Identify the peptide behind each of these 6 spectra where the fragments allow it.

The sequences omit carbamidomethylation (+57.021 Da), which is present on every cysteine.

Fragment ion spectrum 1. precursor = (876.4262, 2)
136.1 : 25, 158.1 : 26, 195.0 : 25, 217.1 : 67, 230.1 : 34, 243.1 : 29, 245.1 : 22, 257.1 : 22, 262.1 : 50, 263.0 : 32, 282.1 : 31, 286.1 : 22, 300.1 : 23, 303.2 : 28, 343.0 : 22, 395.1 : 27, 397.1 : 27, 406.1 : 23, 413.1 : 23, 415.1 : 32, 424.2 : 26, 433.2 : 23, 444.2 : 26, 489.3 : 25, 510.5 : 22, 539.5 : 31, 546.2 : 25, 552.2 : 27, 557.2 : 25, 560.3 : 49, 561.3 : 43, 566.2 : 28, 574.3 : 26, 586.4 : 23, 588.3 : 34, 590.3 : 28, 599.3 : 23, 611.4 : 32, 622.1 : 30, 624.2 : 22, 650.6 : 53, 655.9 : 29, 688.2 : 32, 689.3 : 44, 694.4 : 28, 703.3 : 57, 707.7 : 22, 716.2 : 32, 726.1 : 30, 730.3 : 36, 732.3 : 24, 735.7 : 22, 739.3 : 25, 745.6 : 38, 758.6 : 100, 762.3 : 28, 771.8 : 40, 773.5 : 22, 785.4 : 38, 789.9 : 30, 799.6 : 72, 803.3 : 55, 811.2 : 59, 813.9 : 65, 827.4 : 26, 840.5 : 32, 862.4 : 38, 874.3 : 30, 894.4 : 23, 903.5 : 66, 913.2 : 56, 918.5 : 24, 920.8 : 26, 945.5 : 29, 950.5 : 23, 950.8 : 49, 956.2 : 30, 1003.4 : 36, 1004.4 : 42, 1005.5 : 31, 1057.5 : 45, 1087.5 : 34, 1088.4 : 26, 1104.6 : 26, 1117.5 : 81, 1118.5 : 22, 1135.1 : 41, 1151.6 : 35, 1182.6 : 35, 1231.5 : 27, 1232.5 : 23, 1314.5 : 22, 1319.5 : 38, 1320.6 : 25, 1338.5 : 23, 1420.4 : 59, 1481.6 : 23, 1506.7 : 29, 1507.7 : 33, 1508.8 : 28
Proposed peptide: FPSTSDLESVQ(+0.98)GSIQR
How sure: 85%
Alternatives: none
Formula: C74H118N20O29 | Error: +0.3 ppm | Matched intensity: 23% | Neutral mass: 1750.838 Da
Fragment annotation: a2 217.1, b2 245.1, y2-NH3 286.1, y2 303.2, b4-H2O 415.1, b4 433.2, y5 560.3, y6 689.3, b7-H2O 730.3, y15^2 803.3, y9 1004.4, y9 M+1 1005.5, y10 1117.5, y10 M+1 1118.5, b12-H2O 1231.5, y12 1319.5, y12 M+1 1320.6, y13 1420.4, y14 1507.7, y14 M+1 1508.8

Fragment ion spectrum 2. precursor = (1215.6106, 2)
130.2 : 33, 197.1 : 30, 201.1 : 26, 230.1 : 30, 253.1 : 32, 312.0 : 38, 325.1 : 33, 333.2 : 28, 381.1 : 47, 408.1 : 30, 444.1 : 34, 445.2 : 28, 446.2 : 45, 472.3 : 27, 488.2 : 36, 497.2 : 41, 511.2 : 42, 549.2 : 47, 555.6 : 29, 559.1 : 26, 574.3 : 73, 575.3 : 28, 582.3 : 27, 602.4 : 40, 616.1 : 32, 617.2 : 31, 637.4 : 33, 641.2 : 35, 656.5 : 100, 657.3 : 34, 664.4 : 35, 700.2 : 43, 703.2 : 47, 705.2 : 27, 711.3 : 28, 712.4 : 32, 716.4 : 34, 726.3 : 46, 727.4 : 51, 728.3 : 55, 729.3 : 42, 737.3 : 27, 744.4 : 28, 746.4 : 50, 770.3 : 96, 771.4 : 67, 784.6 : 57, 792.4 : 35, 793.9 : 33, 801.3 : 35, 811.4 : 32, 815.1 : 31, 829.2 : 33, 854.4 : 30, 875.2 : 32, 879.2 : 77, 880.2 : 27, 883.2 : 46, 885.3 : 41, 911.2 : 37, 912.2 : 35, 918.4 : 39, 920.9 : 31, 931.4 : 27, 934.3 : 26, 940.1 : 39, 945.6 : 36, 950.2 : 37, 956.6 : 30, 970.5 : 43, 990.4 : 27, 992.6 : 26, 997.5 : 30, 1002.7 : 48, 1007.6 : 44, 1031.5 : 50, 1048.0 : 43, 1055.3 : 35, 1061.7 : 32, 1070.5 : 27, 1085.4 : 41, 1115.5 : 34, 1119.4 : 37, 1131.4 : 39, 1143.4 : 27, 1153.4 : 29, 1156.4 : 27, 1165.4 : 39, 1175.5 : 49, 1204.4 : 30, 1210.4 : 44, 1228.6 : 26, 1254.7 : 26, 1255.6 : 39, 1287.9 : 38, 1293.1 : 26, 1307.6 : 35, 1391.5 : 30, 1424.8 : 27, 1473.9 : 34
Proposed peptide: SNGTTATPVQAFGQ(+0.98)IADNPIGLEK
How sure: 45%
Alternatives: SN(+0.98)GTTATPVQAFGQIADNPIGLEK (20%); SNGTTATPVQAFGQIADN(+0.98)PIGLEK (5%); SNGTTATPVQ(+0.98)AFGQIADNPIGLEK (5%)
The doubt is over which residue is modified.
Neutral mass: 2429.207 Da
Fragment annotation (top candidate): b5-NH3 444.1, y4 446.2, y5 559.1, y6 656.5, y6 M+1 657.3, b8-H2O 712.4, y14^2 737.3, y7 770.3, b9-H2O 811.4, b9 829.2, y8 885.3, y18^2 950.2, y9 956.6, b12 1175.5, y12 1255.6, y14 1473.9

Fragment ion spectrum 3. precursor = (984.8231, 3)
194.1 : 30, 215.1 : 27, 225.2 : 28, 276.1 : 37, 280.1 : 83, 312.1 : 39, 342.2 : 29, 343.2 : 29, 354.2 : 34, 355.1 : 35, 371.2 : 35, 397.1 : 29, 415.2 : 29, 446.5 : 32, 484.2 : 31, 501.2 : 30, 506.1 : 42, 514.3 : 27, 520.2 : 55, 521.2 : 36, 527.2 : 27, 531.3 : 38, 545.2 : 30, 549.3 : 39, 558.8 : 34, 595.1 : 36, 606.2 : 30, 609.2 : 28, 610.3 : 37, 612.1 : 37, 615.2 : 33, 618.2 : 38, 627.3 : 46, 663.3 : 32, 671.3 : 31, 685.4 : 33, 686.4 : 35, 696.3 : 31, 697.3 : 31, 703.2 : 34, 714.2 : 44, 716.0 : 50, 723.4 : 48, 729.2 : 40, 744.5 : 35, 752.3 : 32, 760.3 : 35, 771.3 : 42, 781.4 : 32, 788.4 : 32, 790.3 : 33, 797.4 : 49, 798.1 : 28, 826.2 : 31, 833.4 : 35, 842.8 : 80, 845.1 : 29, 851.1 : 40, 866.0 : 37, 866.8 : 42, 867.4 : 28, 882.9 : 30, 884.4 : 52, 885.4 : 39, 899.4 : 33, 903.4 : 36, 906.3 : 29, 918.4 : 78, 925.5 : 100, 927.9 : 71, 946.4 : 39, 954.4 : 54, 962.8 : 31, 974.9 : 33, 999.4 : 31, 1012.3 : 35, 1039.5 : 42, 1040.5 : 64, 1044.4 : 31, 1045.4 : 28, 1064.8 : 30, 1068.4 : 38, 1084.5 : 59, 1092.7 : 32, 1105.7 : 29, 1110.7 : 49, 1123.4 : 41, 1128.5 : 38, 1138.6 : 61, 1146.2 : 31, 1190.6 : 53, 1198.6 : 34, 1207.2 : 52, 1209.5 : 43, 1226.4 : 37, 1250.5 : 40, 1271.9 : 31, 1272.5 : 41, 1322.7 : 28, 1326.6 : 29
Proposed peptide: AHAFGMVGVEVDGMDILAVHSAAQEAVAR selected as M+1
How sure: 90%
Alternatives: none
Formula: C127H203N37O40S2 | Matched intensity: 14% | Neutral mass: 2951.447 Da (M+1 peak)
Fragment annotation: b3 280.1, b5 484.2, y5-H2O 527.2, y5 545.2, b6 615.2, b7 714.2, y7 744.5, b8 771.3, b10 999.4, y10 1039.5, y11 1138.6, y12 1209.5, y13 1322.7

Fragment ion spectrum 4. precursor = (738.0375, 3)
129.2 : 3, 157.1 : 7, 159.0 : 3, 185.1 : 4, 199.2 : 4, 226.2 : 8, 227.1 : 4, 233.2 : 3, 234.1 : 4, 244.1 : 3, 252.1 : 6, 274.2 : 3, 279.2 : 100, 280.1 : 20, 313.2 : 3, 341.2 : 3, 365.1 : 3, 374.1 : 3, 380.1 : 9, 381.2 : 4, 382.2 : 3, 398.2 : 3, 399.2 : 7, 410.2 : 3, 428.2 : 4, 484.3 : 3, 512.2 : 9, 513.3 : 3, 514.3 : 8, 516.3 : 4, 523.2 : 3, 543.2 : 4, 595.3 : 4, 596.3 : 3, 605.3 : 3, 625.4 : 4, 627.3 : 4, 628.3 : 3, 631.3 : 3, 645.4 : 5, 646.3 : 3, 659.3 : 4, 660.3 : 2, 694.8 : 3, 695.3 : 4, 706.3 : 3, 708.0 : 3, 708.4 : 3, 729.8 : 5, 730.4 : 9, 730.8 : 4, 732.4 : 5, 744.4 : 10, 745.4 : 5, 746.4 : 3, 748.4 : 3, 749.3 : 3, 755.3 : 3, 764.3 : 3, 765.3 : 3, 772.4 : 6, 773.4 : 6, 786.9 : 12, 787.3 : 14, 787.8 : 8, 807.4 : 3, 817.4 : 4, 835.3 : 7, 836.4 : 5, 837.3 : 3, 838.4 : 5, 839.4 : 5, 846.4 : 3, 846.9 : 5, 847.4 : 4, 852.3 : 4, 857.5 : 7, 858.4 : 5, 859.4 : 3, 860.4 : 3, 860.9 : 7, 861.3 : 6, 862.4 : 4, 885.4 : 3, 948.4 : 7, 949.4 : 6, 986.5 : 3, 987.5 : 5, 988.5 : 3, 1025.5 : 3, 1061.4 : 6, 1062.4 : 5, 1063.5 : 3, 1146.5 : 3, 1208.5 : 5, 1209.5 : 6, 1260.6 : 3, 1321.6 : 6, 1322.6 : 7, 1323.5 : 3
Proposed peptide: SPKDDYELLFLHNFITPY
How sure: 99%
Alternatives: none
Formula: C106H150N22O30 | Error: +0.8 ppm | Matched intensity: 36% | Neutral mass: 2211.091 Da
Fragment annotation: b2 185.1, y2 279.2, b3 313.2, y3 380.1, b4-H2O 410.2, b4 428.2, b5 543.2, b6 706.3, b12^2 730.4, b13^2 787.3, b7 835.3, b14^2 860.4, b8 948.4, y8-H2O 986.5, y8-NH3 987.5, y8-NH3 M+1 988.5, b9 1061.4, b9 M+1 1062.4, b10 1208.5, b11 1321.6

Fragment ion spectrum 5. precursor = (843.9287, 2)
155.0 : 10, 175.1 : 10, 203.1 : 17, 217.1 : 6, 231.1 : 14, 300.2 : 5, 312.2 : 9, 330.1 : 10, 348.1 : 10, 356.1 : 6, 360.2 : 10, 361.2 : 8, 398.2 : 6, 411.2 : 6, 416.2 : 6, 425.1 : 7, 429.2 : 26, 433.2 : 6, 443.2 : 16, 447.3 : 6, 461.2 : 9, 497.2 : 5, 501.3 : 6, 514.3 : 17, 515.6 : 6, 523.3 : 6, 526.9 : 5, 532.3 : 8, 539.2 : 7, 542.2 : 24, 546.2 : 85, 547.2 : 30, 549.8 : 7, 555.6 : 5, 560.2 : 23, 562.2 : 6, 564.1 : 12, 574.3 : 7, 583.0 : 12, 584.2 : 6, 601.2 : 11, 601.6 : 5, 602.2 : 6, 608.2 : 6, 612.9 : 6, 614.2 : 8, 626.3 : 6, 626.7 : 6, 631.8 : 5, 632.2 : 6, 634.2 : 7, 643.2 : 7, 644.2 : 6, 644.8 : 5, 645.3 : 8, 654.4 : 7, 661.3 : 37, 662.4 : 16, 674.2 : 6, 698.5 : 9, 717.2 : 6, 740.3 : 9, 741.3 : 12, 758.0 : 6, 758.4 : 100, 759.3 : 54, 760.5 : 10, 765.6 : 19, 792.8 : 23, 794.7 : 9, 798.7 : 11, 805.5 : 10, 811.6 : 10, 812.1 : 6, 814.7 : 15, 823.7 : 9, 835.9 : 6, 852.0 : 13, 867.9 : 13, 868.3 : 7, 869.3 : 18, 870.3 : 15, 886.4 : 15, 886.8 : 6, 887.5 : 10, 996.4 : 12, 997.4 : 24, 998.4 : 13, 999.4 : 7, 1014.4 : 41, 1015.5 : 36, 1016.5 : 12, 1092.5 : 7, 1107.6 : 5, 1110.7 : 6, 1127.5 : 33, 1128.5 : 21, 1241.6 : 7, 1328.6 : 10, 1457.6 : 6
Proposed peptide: VMESLIQQPN(+0.98)GKGER
How sure: 90%
Alternatives: none
Formula: C70H119N21O25S | Error: +1.3 ppm | Matched intensity: 50% | Neutral mass: 1685.843 Da
Fragment annotation: y1 175.1, a2 203.1, b2 231.1, b3 360.2, b4-H2O 429.2, a5 532.3, b5-H2O 542.2, y5 546.2, y5 M+1 547.2, b5 560.2, y6-H2O 643.2, a6 645.3, y6 661.3, y6 M+1 662.4, y7-H2O 740.3, y7-NH3 741.3, y7 758.4, y7 M+1 759.3, y8-H2O 868.3, y8 886.4, y9-H2O 996.4, y9-NH3 997.4, y9-NH3 M+1 998.4, y9 1014.4, y10 1127.5, y10 M+1 1128.5

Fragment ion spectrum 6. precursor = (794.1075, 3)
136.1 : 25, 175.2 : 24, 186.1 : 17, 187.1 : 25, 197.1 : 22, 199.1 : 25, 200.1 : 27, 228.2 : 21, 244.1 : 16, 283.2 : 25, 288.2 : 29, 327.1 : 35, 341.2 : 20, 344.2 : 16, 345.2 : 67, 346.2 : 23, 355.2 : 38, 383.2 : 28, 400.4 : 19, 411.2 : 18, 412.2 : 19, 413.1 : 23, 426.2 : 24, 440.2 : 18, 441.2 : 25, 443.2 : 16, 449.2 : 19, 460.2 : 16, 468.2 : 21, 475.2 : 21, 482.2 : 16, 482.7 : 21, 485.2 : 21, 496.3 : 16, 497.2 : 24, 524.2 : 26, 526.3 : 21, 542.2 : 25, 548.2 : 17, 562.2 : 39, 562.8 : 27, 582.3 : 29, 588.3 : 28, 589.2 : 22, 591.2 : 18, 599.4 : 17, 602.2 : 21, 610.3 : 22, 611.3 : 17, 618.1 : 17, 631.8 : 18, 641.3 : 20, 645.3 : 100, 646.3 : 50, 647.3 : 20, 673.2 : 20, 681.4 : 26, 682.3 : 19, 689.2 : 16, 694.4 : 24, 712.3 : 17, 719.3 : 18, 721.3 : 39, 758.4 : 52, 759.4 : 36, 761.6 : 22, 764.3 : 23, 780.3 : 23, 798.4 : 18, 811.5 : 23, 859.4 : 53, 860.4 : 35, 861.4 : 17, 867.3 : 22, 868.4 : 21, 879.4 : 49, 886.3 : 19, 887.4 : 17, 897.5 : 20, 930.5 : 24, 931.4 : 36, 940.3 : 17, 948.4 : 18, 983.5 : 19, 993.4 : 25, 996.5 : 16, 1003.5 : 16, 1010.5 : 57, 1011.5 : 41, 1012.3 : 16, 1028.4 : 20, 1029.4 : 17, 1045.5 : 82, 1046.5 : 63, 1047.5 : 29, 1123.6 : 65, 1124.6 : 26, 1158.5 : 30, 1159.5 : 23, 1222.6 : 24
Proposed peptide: KAPDAVVESLLVLDATLGQN(+0.98)GLR
How sure: 99%
Alternatives: none
Formula: C104H178N28O35 | Error: -0.1 ppm | Matched intensity: 46% | Neutral mass: 2379.301 Da
Fragment annotation: y1 175.2, b2 200.1, y2 288.2, y3-H2O 327.1, b7^2 341.2, y3 345.2, b4 412.2, y4-NH3 443.2, b9^2 449.2, y4 460.2, b11^2 562.2, b6 582.3, y5 588.3, y6 645.3, y6 M+1 646.3, b7 681.4, y7 758.4, b15^2 761.6, y8 859.4, y8 M+1 860.4, b9-H2O 879.4, b9 897.5, y9 930.5, b10 1010.5, b10 M+1 1011.5, y10-NH3 1028.4, y10 1045.5, y10 M+1 1046.5, b11 1123.6, b11 M+1 1124.6, y11 1158.5, y11 M+1 1159.5, b12 1222.6

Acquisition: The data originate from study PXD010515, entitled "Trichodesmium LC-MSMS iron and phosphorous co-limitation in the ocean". The biological material was derived from Trichodesmium erythraeum IMS101. Conditions of this sample: strain: IMS101. The proteins were cleaved with trypsin. The data come from Orbitrap Fusion. Expect fragment mass errors of up to 0.5 m/z.